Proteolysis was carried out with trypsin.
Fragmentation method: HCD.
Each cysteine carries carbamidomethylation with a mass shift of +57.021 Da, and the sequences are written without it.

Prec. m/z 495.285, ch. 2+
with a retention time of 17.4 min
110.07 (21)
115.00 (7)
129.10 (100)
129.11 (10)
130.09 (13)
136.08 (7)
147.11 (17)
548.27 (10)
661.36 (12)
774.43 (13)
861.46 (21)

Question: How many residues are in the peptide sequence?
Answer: 9 residues in total.

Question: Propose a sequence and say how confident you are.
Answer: KSLLSNAEK
Assignment confidence: firm, 99%

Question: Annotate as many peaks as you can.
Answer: {"129.10": "y1-H2O+", "130.09": "y1-NH3+", "147.11": "y1+", "548.27": "y5+", "661.36": "y6+", "774.43": "y7+", "861.46": "y8+"}

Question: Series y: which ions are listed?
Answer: y1, y5, y6, y7 and y8.